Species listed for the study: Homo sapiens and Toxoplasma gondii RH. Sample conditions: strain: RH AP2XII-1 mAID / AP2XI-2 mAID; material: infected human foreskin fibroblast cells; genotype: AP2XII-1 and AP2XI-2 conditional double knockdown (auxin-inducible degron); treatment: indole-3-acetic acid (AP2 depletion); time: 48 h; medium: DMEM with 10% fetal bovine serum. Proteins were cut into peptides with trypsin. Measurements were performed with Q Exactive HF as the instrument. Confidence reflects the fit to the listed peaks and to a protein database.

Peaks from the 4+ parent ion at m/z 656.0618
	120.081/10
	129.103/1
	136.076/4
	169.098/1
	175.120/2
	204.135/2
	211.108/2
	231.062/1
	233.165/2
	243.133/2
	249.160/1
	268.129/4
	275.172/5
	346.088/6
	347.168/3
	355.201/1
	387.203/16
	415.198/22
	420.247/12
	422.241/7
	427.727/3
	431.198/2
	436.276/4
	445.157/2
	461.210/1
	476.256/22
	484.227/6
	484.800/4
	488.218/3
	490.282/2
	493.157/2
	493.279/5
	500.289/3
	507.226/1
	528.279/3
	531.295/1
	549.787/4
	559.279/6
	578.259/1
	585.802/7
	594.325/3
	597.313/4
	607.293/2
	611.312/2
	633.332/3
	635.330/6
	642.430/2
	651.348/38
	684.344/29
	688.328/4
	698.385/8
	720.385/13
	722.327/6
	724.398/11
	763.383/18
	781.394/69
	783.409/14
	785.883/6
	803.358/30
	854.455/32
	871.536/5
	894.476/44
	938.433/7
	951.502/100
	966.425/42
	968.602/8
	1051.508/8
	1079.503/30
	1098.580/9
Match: KADMIEDYLVDDDFPAVSIHGDR - 99%
Calculated monoisotopic mass: 2620.2115 Da; Mass error: +2.5 ppm; Intensity explained: 53%; Protein: RNA helicase (BN1205_067220, B9PMM2); Position in protein: 523-545; Species: Toxoplasma gondii; Order taken from the database: K1-E6, G21-D22
Identified fragments:
mz,ion
120.081,imm(F)
136.076,imm(Y)
169.098,int PA
175.120,y1
231.062,int DD
243.133,int IE
346.088,int DDD
347.168,y3
355.201,int PAVS
427.727,y8++
431.198,int ADMI
445.157,int VDDD
476.256,y9++
484.227,y4
493.157,int DDDF
549.787,y10++
597.313,y5
607.293,y11++
684.344,y6
688.328,b6
722.327,y13++
783.409,y7
803.358,b7
854.455,y8
938.433,a8
951.502,y9
966.425,b8
1051.508,a9
1079.503,b9
1098.580,y10